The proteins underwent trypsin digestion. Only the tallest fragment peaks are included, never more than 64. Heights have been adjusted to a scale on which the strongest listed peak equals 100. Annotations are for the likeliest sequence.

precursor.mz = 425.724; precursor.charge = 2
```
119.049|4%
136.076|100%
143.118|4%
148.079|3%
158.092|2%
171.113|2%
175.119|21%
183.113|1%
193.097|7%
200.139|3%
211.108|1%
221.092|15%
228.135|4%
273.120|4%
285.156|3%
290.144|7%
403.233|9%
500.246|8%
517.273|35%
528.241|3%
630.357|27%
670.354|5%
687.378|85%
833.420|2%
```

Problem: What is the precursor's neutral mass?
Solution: Result 849.433 Da; calc: (m/z − 1.00728) × 2.

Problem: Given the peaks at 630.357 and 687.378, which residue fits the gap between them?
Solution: Measured gap 57.021 versus residue mass 57.021: a match to glycine (G).

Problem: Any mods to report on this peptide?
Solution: No, none to report.

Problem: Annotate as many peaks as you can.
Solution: 175.12 y1 | 290.14 y2 | 403.23 y3 | 517.27 y4 | 630.36 y5 | 687.38 y6 | 221.09 b2 | 158.09 y1-NH3 | 273.12 y2-NH3 | 500.25 y4-NH3 | 670.35 y6-NH3 | 193.10 a2 | 143.12 int GL-CO | 171.11 int GL | 200.14 int LN-CO | 228.14 int LN | 285.16 int GLN | 136.08 imm(Y)

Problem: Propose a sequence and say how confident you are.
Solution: YGLNIDR
P(correct): 99%

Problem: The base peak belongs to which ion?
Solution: You are looking at imm(Y) at m/z 136.076, which corresponds to the immonium ion of tyrosine.

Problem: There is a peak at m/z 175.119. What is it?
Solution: Peak at m/z 175.119, assigned y1: the last residue (R), charge 1+.